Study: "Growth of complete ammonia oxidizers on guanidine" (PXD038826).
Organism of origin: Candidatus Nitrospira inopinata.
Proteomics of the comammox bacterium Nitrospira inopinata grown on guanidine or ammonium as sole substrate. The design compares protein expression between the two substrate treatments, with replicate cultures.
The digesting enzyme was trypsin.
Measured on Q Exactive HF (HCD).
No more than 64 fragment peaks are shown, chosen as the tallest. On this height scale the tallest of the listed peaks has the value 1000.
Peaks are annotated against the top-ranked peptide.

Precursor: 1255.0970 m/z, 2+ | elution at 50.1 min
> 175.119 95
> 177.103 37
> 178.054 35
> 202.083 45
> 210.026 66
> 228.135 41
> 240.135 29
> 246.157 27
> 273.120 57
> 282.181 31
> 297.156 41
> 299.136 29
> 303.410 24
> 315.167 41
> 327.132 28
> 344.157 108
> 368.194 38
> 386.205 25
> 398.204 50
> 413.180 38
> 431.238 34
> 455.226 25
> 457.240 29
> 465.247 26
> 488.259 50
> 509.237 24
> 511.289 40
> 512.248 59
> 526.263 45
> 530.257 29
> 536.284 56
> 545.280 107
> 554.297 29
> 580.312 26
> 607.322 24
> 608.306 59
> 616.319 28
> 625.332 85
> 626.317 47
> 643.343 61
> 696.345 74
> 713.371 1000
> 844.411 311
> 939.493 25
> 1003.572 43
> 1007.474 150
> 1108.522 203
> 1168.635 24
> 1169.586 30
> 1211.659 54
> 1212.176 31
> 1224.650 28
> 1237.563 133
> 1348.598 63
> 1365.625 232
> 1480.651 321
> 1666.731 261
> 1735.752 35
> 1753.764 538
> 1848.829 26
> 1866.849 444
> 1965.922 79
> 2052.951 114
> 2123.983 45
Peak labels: 175.12 [y1 +R], 246.16 [y2 +A], 431.24 [y4 +GQ], 488.26 [y5 +G], 545.28 [y6 +G], 616.32 [y7 +A], 713.37 [y8 +P], 844.41 [y9 +M], 1007.47 [y10 +Y], 1108.52 [y11 +T], 1237.56 [y12 +E], 1365.63 [y13 +Q], 1480.65 [y14 +D], 1666.73 [y15 +W], 1753.76 [y16 +S], 1866.85 [y17 +L], 1965.92 [y18 +V], 2052.95 [y19 +S], 2123.98 [y20 +A], 228.14 [b2 +IN], 315.17 [b3 +S], 386.21 [b4 +A], 457.24 [b5 +A], 643.34 [b7 +SV], 696.35 [y8-17], 1348.60 [y13-17], 1735.75 [y16-18], 1848.83 [y17-18], 297.16 [b3-18], 368.19 [b4-18], 526.26 [b6-18], 625.33 [b7-18], 626.32 [b7-17], 202.08 [NS internal], 273.12 [NSA internal], 344.16 [NSAA internal]
Leading candidate: INSAASVLSWDQETYMPAGGGQAR (confident)
Modifications: none
Monoisotopic mass: 2508.1703 Da
Precursor error: +3.6 ppm
Bond coverage: 21 of 23
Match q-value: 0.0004
Protein: Metal-dependent carboxypeptidase (NITINOP_1893, A0A0S4KQY7)
Protein positions: 20-43
Neutral mass: 2508.179 Da
Order not shown by the fragments: I1-N2, G21-Q22